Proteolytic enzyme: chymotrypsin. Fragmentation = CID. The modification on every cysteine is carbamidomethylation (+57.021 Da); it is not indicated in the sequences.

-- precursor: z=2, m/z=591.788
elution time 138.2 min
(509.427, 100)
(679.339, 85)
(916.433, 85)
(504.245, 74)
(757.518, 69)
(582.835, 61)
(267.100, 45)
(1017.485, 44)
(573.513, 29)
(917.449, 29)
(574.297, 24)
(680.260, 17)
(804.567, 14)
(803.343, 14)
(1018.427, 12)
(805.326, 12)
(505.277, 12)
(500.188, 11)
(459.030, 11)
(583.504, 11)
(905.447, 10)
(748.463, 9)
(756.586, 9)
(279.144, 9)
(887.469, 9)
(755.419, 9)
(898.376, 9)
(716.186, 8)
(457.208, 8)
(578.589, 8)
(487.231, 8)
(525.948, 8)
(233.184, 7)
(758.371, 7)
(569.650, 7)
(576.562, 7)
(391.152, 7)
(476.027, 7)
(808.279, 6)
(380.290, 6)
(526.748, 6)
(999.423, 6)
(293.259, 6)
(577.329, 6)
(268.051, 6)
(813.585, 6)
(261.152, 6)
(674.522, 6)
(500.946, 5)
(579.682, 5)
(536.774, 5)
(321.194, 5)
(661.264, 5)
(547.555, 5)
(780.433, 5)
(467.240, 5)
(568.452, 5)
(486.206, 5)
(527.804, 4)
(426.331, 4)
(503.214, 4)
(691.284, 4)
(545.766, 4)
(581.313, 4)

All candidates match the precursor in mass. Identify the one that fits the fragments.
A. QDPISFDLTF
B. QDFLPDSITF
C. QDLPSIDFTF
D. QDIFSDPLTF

The answer is B.

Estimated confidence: near certain, 99%
Fragment assignments: 467.240 is y4 | 679.339 is y6 +PD | 391.152 is b3 +QDF | 504.245 is b4 +L | 803.343 is b7 +PDS | 916.433 is b8 +I | 1017.485 is b9 +T | 487.231 is b4-NH3 | 917.449 is b8 isotope